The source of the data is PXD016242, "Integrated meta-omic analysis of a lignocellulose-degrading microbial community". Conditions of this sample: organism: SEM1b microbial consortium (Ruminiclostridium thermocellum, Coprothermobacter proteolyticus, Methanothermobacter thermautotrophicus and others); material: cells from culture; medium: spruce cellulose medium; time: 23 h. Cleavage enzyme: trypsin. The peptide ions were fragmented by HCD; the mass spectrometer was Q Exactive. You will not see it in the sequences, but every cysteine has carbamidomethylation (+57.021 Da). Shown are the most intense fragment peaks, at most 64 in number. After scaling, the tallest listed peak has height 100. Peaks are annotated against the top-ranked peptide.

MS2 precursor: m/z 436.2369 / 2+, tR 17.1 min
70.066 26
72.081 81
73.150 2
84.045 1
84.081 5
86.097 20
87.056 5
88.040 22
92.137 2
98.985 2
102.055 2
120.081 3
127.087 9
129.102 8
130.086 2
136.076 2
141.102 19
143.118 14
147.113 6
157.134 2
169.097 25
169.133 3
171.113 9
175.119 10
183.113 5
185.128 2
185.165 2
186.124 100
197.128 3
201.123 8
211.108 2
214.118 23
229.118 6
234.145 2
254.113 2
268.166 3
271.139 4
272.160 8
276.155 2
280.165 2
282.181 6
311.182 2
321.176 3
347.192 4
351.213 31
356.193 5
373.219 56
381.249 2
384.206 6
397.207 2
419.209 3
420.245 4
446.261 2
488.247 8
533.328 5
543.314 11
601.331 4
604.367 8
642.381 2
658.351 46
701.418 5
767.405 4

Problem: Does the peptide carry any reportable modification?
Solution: Reportable modification: yes; deamidation on N5.

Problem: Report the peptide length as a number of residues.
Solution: 8 residues.

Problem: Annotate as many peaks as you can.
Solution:
y1+	175.119
y3+	373.219
y4+	488.247
y5+	601.331
y6+	658.351
b2+	214.118
b3+	271.139
y3-NH3+	356.193
b3-NH3+	254.113
a1+	87.056
a2+	186.124
GI-CO internal	143.118
GI internal	171.113
IN[Deamidated]-CO internal	201.123
IN[Deamidated] internal	229.118
Imm-P	70.066
Imm-V	72.081
Imm-L/I	86.097

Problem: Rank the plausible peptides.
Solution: NVGIN[Deamidated]PTR
Confidence: 98%

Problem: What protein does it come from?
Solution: 3-phosphoshikimate 1-carboxyvinyltransferase (aroA, A3DGD9, Acetivibrio thermocellus), residues 253 to 260.

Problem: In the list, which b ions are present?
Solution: b2 and b3.